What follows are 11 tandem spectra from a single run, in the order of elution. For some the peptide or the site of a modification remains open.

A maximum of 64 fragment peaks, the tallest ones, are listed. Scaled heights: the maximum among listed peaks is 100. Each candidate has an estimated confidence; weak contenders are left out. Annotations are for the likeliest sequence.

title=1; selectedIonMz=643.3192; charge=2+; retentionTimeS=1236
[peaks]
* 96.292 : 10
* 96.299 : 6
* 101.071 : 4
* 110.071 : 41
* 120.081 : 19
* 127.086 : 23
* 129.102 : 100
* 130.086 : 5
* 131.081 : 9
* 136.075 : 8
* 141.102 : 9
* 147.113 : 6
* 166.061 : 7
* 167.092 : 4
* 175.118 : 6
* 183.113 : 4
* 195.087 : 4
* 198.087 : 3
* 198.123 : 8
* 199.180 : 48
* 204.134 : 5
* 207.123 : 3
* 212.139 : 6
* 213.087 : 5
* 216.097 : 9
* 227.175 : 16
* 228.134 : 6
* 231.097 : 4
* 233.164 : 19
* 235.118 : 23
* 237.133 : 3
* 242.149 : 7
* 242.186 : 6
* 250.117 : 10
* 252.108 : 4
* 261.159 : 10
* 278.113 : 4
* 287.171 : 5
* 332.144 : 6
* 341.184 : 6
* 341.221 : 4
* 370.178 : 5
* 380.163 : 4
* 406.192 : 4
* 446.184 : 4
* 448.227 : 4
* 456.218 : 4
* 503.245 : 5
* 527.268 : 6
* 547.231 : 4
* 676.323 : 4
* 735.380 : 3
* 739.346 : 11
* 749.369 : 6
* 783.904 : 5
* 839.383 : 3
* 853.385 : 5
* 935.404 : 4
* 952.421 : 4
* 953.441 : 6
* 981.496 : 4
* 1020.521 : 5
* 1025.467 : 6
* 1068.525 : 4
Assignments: 110.071 imm(H), 120.081 imm(F), 233.164 a2, 739.346 y6, 261.159 b2, 1025.467 y9, 175.118 y1, 527.268 y4, 370.178 y6^2, 853.385 y7
Top hit: FIATNPDTH[+57.0215]GR
Match confidence: weak, 50%
Next best: none

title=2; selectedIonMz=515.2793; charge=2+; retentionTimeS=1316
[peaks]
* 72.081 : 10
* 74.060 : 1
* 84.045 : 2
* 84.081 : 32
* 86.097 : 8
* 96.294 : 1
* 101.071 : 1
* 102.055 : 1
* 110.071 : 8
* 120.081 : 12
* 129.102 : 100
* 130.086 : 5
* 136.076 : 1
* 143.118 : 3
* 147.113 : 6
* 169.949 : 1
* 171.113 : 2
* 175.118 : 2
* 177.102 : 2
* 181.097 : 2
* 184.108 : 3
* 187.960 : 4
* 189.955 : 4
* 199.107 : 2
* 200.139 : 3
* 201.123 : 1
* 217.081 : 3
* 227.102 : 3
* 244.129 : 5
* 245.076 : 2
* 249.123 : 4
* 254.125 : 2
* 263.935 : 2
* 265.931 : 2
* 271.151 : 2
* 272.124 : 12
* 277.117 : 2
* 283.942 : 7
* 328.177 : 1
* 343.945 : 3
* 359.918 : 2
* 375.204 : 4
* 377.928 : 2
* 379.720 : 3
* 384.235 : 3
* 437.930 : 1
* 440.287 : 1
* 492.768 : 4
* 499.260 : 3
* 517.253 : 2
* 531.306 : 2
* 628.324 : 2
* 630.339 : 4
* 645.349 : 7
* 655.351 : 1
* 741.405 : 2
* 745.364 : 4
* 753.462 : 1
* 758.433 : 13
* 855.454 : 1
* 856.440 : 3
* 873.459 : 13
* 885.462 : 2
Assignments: 129.102 a1, 84.081 imm(K-NH3), 873.459 y7, 758.433 y6, 272.124 b2, 72.081 imm(V), 86.097 imm(L/I), 645.349 y5, 147.113 y1, 130.086 y1-NH3, 244.129 a2, 375.204 y3, 384.235 internal LNR, 856.440 y7-NH3, 379.720 y6^2, 499.260 internal DLNR, 741.405 y6-NH3, 628.324 y5-NH3, 531.306 y4, 271.151 internal NR, 855.454 y7-H2O, 328.177 b5^2, 655.351 b5
Top hit: [+57.0215]-VDLNRPMK
Match confidence: strong, 85%
Next best: none

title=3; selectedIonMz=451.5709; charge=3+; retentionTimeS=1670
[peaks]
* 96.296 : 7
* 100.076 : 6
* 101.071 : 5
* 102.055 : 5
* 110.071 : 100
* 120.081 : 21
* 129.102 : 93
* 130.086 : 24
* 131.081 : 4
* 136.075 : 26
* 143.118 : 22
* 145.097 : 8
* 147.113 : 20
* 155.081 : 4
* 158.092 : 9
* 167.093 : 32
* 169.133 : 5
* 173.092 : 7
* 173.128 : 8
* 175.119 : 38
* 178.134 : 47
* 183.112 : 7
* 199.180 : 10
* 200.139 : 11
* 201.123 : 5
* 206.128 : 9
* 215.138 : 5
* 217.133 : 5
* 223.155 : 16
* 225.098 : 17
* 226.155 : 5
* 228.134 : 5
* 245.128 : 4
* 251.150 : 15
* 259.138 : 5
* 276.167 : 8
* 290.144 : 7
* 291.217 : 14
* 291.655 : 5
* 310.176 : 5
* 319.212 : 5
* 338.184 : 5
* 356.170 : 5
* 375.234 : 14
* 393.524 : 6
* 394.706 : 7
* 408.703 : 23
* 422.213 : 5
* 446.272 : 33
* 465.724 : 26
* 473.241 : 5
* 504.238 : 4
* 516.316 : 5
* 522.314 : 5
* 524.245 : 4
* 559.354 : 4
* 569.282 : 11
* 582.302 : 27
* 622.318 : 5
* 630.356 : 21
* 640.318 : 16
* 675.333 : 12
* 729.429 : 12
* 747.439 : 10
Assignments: 110.071 imm(H), 129.102 y1-H2O, 136.075 imm(Y), 465.724 b7^2, 130.086 y1-NH3, 408.703 b6^2, 147.113 y1, 223.155 a2, 251.150 b2, 310.176 y2, 622.318 b5, 102.055 imm(E), 422.213 internal LH[+57.0215]N
Top hit: HLEELH[+57.0215]NLYK
Match confidence: strong, 85%
Next best: none

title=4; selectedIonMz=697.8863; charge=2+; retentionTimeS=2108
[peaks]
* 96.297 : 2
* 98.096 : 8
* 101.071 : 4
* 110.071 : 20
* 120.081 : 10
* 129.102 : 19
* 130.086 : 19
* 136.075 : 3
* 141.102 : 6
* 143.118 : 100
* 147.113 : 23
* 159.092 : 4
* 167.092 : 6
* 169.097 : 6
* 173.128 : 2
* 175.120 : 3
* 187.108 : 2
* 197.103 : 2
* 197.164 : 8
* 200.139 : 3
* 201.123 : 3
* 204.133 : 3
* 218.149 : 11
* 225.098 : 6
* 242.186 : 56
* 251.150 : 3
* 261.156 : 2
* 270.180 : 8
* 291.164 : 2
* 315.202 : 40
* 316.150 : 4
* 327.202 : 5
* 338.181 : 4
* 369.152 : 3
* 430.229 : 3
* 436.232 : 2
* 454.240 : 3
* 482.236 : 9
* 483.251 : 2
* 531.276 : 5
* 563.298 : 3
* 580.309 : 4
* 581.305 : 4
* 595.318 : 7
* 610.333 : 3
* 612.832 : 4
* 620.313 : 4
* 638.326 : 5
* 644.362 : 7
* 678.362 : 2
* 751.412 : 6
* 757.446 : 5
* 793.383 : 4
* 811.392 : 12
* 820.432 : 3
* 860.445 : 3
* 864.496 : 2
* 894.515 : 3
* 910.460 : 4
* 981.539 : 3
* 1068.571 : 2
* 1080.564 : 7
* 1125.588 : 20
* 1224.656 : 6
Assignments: 143.118 a1, 242.186 a2, 315.202 y3, 147.113 y1, 110.071 imm(H), 1125.588 y11, 129.102 y1-H2O, 130.086 y1-NH3, 218.149 y2, 270.180 b2, 1080.564 b10, 644.362 y6, 141.102 internal PA-CO, 751.412 b7, 1224.656 y12, 225.098 internal SH, 169.097 internal PA, 638.326 b6, 327.202 b3, 531.276 y5, 757.446 y7, 620.313 b6-H2O, 338.181 internal SHL, 612.832 y12^2, 580.309 b11-H2O^2, 610.333 a6, 251.150 internal HL, 369.152 internal GSSH, 200.139 y2-H2O, 563.298 y11^2, 981.539 y9, 430.229 y4, 201.123 y2-NH3, 864.496 b8, 1068.571 y10, 483.251 b5-H2O, 197.103 internal SH-CO
Top hit: [+57.0215]-LVGSSHLLTDPAK
Match confidence: strong, 90%
Next best: none

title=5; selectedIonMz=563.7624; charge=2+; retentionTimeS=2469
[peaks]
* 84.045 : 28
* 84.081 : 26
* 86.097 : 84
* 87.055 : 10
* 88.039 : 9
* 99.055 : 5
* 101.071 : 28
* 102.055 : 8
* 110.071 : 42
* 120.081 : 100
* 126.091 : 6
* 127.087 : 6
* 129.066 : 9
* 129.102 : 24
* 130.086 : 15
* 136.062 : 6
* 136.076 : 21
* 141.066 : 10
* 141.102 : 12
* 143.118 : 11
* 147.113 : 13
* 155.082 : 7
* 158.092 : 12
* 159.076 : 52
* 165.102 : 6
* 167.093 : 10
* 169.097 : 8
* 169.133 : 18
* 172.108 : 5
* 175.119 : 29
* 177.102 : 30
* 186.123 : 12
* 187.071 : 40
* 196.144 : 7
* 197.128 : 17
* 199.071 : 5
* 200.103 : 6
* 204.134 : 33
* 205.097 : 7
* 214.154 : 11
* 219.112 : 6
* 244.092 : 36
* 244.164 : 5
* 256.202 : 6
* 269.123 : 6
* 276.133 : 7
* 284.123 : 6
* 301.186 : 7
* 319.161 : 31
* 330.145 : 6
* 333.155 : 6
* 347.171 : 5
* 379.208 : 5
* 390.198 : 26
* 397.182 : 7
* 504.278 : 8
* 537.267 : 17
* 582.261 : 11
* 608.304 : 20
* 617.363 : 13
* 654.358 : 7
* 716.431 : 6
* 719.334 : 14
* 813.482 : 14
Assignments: 120.081 imm(F), 159.076 a2, 187.071 b2, 244.092 b3, 319.161 y2, 101.071 imm(Q), 84.045 imm(Q-NH3), 84.081 imm(K-NH3), 390.198 y3, 129.102 y1-H2O, 608.304 y5, 537.267 y4, 130.086 y1-NH3, 719.334 y6-NH3, 147.113 y1, 88.039 a1, 276.133 internal AGF, 333.155 internal GFQ, 347.171 internal FQA
Top hit: DAGFQAFAD[+57.0215]K
Match confidence: moderate, 75%
Next best: none

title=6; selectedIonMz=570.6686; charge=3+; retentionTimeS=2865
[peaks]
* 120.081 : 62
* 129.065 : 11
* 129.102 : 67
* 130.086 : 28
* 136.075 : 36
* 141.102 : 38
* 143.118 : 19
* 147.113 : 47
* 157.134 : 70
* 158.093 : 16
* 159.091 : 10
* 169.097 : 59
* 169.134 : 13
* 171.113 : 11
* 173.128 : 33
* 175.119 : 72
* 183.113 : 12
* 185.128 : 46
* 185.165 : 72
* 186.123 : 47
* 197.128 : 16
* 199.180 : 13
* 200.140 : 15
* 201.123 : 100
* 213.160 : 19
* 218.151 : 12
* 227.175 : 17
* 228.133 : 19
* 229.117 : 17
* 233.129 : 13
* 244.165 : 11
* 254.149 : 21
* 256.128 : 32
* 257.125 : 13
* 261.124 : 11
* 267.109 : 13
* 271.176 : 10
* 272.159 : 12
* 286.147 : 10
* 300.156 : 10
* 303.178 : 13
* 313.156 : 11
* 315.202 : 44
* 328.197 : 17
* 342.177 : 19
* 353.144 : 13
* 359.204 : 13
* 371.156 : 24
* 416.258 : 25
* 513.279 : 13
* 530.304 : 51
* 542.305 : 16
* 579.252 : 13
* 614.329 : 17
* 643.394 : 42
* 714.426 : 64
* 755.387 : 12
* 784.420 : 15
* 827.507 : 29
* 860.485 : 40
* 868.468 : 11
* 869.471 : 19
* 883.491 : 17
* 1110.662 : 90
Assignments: 1110.662 y10, 175.119 y1, 129.102 a1, 714.426 y6, 530.304 y4, 643.394 y5, 827.507 y7, 416.258 y3, 883.491 b8, 158.093 y1-NH3, 784.420 b7, 513.279 y4-NH3, 303.178 y2
Top hit: [+57.0215]-VLDSKPSVLALNIQR
Match confidence: weak, 45%
Next best: VLDSK[+57.0215]PSVLALNIQR [very weak, 20%]; VLD[+57.0215]SKPSVLALNIQR [very weak, 10%]

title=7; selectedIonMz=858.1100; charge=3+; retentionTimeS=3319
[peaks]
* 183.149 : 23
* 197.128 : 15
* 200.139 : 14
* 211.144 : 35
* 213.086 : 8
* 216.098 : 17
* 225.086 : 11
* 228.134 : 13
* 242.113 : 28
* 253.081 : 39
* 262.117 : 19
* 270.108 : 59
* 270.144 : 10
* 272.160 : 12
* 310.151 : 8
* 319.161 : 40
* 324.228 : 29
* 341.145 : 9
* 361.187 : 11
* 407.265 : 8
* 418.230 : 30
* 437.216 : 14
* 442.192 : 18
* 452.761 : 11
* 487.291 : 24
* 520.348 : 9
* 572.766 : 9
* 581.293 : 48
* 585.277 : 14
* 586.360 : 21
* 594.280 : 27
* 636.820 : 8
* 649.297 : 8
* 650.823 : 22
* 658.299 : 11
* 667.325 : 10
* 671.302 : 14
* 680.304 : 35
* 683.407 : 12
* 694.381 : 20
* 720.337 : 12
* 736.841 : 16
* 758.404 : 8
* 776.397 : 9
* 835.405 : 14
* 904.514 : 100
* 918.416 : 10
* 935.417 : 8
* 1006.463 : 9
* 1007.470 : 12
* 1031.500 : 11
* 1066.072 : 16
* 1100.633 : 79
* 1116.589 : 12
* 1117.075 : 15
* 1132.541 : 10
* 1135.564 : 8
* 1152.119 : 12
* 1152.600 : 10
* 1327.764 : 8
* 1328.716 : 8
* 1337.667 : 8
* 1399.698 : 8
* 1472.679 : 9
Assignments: 904.514 y8, 1100.633 y10, 270.108 b2, 581.293 y5, 319.161 y3, 211.144 internal LP, 680.304 b13^2, 418.230 y4, 324.228 internal PLI, 242.113 a2, 487.291 internal PLIY, 183.149 internal LP-CO, 586.360 internal PLIYV, 694.381 y6, 442.192 b4, 216.098 internal TN, 736.841 b14^2, 1066.072 y20^2, 197.128 internal PV, 200.139 internal NL-CO, 671.302 b13-H2O^2, 228.134 internal NL, 683.407 internal PVPLIY, 1152.119 y22^2, 1116.589 y21^2, 452.761 y8^2, 270.144 internal PAT, 918.416 b9-H2O, 341.145 b3, 572.766 b11^2, 1472.679 b14, 520.348 internal PVPLI, 1327.764 y12, 310.151 internal AHT, 407.265 internal LPVP
Top hit: [+57.0215]-DPATGQAHTAHTNLPVPLIYVGDK
Match confidence: very weak, 35%
Next best: D[+57.0215]PATGQAHTAHTNLPVPLIYVGDK [very weak, 25%]

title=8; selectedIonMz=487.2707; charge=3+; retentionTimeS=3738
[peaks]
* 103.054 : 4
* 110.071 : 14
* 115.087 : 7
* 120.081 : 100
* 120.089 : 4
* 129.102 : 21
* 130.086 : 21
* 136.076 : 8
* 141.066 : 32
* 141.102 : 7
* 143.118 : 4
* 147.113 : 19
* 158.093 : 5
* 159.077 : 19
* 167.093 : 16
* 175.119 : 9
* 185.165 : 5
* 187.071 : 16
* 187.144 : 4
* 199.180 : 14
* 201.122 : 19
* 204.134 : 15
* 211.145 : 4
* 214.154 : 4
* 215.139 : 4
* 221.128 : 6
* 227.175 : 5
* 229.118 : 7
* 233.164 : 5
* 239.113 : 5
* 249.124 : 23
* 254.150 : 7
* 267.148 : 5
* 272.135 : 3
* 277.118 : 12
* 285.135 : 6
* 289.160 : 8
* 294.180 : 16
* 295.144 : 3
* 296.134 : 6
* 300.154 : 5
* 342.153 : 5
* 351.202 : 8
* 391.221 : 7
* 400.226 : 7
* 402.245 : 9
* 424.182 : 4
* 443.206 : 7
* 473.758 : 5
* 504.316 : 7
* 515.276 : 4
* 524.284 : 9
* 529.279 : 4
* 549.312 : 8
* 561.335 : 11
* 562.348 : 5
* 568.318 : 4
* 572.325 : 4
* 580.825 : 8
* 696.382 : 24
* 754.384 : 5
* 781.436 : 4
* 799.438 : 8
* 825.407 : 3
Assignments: 120.081 imm(F), 249.124 internal TF, 129.102 y1-H2O, 130.086 y1-NH3, 201.122 internal DI-CO, 159.077 a2, 147.113 y1, 187.071 b2, 294.180 y2, 204.134 y3^2, 110.071 imm(H), 199.180 internal IL-CO, 524.284 y8^2, 580.825 y9^2, 799.438 y6, 504.316 y4, 229.118 internal DI, 391.221 y6-H2O^2, 400.226 y6^2, 443.206 internal TFH[+57.0215], 221.128 internal TF-CO, 296.134 internal H[+57.0215]T, 473.758 y7^2, 342.153 internal FH[+57.0215], 227.175 internal IL, 300.154 b3, 187.144 internal LT-CO, 211.145 internal PL, 215.139 internal LT, 781.436 y6-H2O, 515.276 y8-H2O^2
Top hit: ADILTFH[+57.0215]TPLFK
Match confidence: moderate, 70%
Next best: none

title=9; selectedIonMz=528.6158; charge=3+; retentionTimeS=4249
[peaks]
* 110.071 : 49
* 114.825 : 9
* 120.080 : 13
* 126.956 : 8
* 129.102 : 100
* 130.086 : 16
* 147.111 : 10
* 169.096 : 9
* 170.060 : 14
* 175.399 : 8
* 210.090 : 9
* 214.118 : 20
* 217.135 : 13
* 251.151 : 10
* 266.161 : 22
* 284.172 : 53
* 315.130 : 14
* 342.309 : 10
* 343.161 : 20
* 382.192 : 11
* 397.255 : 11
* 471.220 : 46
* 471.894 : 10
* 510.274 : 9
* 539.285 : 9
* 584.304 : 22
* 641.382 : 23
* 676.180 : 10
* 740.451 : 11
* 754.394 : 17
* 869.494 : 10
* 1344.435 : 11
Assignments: 129.102 a1, 284.172 y2, 110.071 imm(H), 471.220 b4, 641.382 y5, 266.161 y2-H2O, 584.304 b5, 343.161 b3, 214.118 b2, 130.086 y1-NH3, 315.130 internal GEQ, 397.255 y3, 740.451 y6, 382.192 internal MLH, 869.494 y7, 147.111 y1, 251.151 internal LH
Top hit: [+57.0215]-VGEQLMEVLMLHK
Match confidence: moderate, 75%
Next best: none

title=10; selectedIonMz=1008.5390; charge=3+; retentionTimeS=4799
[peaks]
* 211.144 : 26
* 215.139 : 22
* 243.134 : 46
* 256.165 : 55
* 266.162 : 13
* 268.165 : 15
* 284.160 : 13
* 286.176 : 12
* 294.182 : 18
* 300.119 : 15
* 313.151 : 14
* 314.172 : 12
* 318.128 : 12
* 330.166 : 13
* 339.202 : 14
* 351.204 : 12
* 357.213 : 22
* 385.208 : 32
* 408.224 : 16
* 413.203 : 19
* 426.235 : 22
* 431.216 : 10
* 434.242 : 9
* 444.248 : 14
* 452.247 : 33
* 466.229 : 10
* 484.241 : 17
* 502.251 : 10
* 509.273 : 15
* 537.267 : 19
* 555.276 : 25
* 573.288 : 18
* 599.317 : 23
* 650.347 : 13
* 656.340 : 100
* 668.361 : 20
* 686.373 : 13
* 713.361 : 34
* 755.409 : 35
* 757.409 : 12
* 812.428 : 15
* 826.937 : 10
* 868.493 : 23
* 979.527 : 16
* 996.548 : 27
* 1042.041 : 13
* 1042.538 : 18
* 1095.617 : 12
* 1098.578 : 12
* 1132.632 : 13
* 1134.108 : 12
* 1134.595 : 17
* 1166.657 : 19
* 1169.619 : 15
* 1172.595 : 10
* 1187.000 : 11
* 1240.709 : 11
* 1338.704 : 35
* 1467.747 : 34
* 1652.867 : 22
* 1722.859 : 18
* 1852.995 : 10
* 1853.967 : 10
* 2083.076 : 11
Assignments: 656.340 y6, 256.165 b3, 243.134 internal LE, 1338.704 y13, 755.409 y7, 1467.747 y14, 452.247 y4, 385.208 b4, 996.548 y9, 555.276 b6-H2O, 868.493 y8, 599.317 y5, 215.139 internal TL, 1652.867 y15, 426.235 y8-NH3^2, 357.213 a4, 668.361 b7-H2O, 1166.657 y11, 1042.538 y19^2+i, 573.288 b6, 294.182 y2, 979.527 y9-NH3, 300.119 internal EST-H2O, 268.165 internal TLA-H2O, 1169.619 y22^2, 330.166 internal LES, 686.373 b7, 1042.041 y19^2, 318.128 internal EST, 314.172 internal ALE, 757.409 b8, 286.176 internal TLA, 1098.578 y20^2, 1095.617 y10, 1134.108 y21^2, 2083.076 y19, 826.937 y15^2, 1852.995 y17, 431.216 internal LEST, 434.242 y4-H2O
Top hit: AALESTLAAITESLK[+57.0215]EGDAVQLVGFGTFK
Match confidence: moderate, 75%
Next best: none

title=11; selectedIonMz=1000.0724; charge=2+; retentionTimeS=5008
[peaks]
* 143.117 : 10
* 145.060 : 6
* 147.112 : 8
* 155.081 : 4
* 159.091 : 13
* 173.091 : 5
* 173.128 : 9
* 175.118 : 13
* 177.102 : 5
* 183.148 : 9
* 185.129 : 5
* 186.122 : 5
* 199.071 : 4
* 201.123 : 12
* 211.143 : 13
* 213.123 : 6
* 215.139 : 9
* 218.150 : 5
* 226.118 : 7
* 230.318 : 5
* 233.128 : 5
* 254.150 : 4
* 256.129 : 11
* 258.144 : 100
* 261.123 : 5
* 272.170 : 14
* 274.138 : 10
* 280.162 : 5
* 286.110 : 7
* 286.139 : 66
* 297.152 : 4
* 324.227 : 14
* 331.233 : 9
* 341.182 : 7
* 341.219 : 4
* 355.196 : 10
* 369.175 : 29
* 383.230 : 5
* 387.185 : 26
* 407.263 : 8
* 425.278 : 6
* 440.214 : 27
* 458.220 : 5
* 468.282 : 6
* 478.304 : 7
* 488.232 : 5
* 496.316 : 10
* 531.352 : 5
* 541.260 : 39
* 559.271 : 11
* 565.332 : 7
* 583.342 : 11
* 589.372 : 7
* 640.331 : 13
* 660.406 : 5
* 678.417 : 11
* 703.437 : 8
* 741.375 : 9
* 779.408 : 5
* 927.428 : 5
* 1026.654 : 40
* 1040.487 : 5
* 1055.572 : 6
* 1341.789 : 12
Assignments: 258.144 a2, 286.139 b2, 1026.654 y10, 541.260 b5-H2O, 369.175 b3-H2O, 440.214 b4-H2O, 387.185 b3, 324.227 internal IPL, 211.143 internal IP, 640.331 b6-H2O, 201.123 y2-NH3, 1341.789 y13, 583.342 internal PLITAS, 256.129 internal TAT-H2O, 559.271 b5, 274.138 internal TAT, 496.316 internal PLITA, 183.148 internal IP-CO, 215.139 internal IT, 331.233 y3, 703.437 y7, 147.112 y1, 145.060 a1, 425.278 internal PLIT, 185.129 internal LA, 531.352 y5, 173.091 internal TA, 458.220 b4, 218.150 y2, 155.081 internal TA-H2O
Top hit: [+57.0215]-DITATVDSIPLITASILAK
Match confidence: moderate, 75%
Next best: none

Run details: This one is from Escherichia coli. The digestion used trypsin. Spectra were acquired by HCD fragmentation; the instrument was Q Exactive.